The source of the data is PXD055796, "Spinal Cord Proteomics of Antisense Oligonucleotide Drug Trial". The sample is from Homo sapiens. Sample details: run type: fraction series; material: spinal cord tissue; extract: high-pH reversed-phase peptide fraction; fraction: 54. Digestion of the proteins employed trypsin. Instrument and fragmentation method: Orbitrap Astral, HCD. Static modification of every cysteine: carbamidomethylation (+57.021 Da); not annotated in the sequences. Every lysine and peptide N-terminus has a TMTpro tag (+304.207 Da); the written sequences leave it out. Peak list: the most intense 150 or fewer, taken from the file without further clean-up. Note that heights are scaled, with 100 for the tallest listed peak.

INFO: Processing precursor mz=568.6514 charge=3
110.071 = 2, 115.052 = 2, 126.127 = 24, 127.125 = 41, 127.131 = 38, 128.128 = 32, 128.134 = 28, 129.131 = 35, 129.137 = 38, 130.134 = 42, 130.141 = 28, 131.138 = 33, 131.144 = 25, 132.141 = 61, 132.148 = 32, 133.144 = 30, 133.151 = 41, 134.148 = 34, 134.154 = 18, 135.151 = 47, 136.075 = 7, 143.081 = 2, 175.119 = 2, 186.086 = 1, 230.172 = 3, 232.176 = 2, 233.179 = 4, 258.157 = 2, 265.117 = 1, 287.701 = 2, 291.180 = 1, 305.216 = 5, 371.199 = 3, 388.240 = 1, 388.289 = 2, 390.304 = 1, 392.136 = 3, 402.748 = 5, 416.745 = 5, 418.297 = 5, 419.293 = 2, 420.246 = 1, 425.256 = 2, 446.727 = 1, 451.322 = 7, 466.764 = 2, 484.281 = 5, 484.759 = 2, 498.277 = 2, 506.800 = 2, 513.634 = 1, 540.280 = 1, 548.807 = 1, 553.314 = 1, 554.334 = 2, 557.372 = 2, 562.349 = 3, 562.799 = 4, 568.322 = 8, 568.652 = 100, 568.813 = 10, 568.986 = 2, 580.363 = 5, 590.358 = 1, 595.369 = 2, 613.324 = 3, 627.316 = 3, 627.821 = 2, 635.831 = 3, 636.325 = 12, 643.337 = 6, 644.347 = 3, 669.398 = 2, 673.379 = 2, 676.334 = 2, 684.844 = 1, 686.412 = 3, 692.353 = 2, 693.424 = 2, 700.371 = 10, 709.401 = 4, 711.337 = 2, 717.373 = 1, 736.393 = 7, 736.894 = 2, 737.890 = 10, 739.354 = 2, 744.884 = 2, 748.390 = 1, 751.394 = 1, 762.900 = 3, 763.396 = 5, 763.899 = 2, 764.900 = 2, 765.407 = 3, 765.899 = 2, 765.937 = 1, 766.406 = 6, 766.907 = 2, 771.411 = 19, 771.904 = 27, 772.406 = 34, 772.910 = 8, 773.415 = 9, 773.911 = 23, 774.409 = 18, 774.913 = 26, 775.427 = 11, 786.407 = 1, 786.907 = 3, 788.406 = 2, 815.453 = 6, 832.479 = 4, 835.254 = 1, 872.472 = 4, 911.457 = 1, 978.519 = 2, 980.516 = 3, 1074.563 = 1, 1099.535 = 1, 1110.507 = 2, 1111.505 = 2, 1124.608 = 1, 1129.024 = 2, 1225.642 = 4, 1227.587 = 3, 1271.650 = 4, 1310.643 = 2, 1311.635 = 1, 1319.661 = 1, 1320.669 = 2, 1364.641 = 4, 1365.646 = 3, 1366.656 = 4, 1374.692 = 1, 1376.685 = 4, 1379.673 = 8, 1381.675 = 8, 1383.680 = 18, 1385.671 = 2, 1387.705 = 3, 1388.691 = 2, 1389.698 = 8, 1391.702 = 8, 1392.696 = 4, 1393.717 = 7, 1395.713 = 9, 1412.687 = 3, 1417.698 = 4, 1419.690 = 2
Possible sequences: {"IREEYEEK": "90%"}
Mods: only the fixed ones; Molecular formula: C63[13C]14H124N14[15N]4O24; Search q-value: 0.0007; Protein: GTPase IMAP family member 4 (GIMAP4, Q9NUV9); Location: 255-262
Marked peaks: 451.322 = y_1, 580.363 = y_2, 709.401 = y_3, 872.472 = y_4, 418.297 = b_1, 287.701 = b_2²⁺, 832.479 = b_4, 416.745 = b_4²⁺, 498.277 = b_5²⁺, 1124.608 = b_6, 562.799 = b_6²⁺, 627.316 = b_7²⁺, 562.349 = y_2-H2O, 557.372 = b_2-NH3, 686.412 = b_3-NH3, 815.453 = b_4-NH3, 978.519 = b_5-NH3, 390.304 = a_1, 568.652 = prec³⁺, 136.075 = Imm-Y, 305.216 = cleaved tag, 126.127 = reporter ion, 127.125 = reporter ion, 127.131 = reporter ion, 128.128 = reporter ion, 128.134 = reporter ion, 129.131 = reporter ion, 129.137 = reporter ion, 130.134 = reporter ion, 130.141 = reporter ion, 131.138 = reporter ion, 131.144 = reporter ion, 132.141 = reporter ion, 132.148 = reporter ion, 133.144 = reporter ion, 133.151 = reporter ion, 134.148 = reporter ion, 134.154 = reporter ion, 135.151 = reporter ion, 568.986 = prec³⁺ isotope, 627.821 = b_7²⁺ isotope